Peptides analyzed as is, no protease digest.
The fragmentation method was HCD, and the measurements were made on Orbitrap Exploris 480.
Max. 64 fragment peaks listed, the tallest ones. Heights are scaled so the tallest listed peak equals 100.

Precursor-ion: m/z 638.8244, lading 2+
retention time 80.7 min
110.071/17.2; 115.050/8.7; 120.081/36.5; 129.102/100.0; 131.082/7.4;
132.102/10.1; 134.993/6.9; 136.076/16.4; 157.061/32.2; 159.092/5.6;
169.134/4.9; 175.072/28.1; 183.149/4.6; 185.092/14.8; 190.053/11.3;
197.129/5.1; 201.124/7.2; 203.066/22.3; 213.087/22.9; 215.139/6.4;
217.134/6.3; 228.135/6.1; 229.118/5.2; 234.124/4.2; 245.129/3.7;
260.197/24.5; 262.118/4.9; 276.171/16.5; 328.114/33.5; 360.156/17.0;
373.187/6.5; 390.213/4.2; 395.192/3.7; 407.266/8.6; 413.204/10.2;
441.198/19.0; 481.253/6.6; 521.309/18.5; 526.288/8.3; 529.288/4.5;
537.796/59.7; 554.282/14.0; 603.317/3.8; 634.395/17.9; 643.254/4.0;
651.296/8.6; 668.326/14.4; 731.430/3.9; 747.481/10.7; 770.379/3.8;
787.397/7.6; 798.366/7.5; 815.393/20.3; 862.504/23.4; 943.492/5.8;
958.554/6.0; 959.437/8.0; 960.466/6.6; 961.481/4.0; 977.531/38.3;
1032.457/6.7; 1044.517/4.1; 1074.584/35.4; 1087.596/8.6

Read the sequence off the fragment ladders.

The precursor ion at m/z 638.8244 carries charge 2+, so its neutral mass is 1275.634 Da.

The y-ion series, read from the C-terminus, with a start of 19.018 (water plus a proton):
y1 132.102: +113.084 = L/I
y2 260.197: +128.095 = K
y3 407.266: +147.069 = F
y4 521.309: +114.043 = N
y5 634.395: +113.086 = L/I
y6 747.481: +113.086 = L/I
y7 862.504: +115.023 = D
y8 977.531: +115.027 = D
y9 1074.584: +97.053 = P
Delta (MH+ - last y): 202.06 = a gap that fits D + S (order open)

The b series is read from the N-terminus and starts from a proton (1.007):
b2 203.066: +202.059 = a gap that fits A + M, or C + V, or D + S (order open)
b? 643.254: +440.188 = a gap, left open

These singly charged ions give only part of the sequence: (202.059 Da)PDDLLNFKL. L is written for L/I.

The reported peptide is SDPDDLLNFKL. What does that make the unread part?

The gap of 202.059 is SD, calculated 202.059.
Whole peptide: calculated 1275.635 Da, measured 1275.634.

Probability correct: 0.99
Labelled peaks:
ion	m/z
y9^2	537.796
y8	977.531
F immonium	120.081
y9	1074.584
int. DPD	328.114
a2	175.072
y2	260.197
y7	862.504
b2	203.066
int. PDDL	441.198
y4	521.309
y5	634.395
int. PDDLLN	668.326
int. PDDLL	554.282
y6	747.481
y1	132.102
y3	407.266
int. NFK	390.213
b6	643.254